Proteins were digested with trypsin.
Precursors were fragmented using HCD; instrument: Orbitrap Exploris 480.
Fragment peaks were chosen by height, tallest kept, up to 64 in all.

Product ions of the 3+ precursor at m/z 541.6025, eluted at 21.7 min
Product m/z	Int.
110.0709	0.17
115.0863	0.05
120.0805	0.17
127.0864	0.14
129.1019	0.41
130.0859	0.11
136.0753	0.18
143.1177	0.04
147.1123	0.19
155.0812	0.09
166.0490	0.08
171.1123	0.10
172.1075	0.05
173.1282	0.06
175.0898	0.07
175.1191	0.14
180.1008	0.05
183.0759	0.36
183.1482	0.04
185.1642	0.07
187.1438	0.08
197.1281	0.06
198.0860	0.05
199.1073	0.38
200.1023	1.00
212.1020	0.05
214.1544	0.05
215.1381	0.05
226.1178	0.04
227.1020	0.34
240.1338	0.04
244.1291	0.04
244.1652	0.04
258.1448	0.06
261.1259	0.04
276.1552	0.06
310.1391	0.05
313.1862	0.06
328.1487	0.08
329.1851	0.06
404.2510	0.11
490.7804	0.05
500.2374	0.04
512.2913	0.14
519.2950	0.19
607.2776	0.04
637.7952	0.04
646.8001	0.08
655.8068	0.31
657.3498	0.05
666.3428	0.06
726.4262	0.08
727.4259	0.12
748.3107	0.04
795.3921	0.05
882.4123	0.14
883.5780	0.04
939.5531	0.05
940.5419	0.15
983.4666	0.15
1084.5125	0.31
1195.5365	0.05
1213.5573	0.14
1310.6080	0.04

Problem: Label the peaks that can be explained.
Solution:
147.11 → y(1)
276.16 → y(2)
404.25 → y(3)
666.34 → y(5)
795.39 → y(6)
882.41 → y(7)
983.47 → y(8)
1084.51 → y(9)
1213.56 → y(10)
607.28 → y(10)^2
1310.61 → y(11)
655.81 → y(11)^2
200.10 → b(2)
313.19 → b(3)
129.10 → y(1)-18
130.09 → y(1)-17
258.14 → y(2)-18
1195.54 → y(10)-18
646.80 → y(11)-18^2
183.08 → b(2)-17
172.11 → a(2)
199.11 → PE-28 internal
227.10 → PE internal
244.13 → DK internal
310.14 → PET-18 internal
328.15 → PET internal
120.08 → imm. F

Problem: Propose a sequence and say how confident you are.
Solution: AQIPETTSEFDKEK
Match confidence: secure, 99%
Close rivals: n/a

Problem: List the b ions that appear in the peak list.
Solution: b2 and b3.

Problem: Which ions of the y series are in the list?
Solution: y1, y2, y3, y5, y6, y7, y8, y9, y10 and y11.

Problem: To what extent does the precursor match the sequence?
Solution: Compared with the calculated m/z (541.6018), the error amounts to +1.3 ppm.

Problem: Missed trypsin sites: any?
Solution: 1 left uncut: after K12.